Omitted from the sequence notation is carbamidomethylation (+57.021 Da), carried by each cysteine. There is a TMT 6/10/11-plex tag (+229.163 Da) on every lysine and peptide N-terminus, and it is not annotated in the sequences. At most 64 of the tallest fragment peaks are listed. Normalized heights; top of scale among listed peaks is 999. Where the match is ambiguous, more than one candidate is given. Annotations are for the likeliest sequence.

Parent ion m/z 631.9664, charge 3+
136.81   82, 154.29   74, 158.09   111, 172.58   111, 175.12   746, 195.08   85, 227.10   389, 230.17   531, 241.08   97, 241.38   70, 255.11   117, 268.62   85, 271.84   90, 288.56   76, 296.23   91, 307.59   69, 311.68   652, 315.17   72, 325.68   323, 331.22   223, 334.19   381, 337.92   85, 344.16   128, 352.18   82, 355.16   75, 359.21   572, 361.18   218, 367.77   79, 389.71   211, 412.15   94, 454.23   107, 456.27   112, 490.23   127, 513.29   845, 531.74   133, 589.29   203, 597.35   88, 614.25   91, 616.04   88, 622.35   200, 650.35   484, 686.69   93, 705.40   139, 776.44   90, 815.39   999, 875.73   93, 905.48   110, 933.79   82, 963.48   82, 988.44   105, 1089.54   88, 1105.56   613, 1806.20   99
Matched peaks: 158.09 (y1-NH3); 172.58 (y3-NH3²⁺); 175.12 (y1); 227.10 (internal PE); 230.17 (tag ion); 325.68 (b4²⁺); 331.22 (a1); 344.16 (y3-NH3); 359.21 (b1); 361.18 (y3); 389.71 (b5²⁺); 454.23 (b6²⁺); 456.27 (b2); 490.23 (y4); 513.29 (b3); 531.74 (b8-NH3²⁺); 589.29 (y5); 622.35 (a4); 650.35 (b4); 815.39 (y7)
Proposed peptide: EPGHQEGDPEVEADR (confidence 0.99)
Elemental formula: C75[13C]4H121N22[15N]O31
Precursor error: +3.7 ppm
Explained intensity: 61%
Cleavages seen: 11 of 14
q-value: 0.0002
Source protein: Golgi integral membrane protein 4 (Golim4, Q8BXA1)
Measured neutral mass: 1892.877 Da

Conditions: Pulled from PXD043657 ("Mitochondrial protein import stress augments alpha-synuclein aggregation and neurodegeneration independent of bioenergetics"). Organism of origin: Mus musculus. Experimental condition: material: spinal cord, Triton X-100 insoluble fraction; extract: 0.5% Triton X-100 insoluble fraction. Proteolytic enzyme: trypsin. Acquisition was done on Orbitrap Fusion Lumos.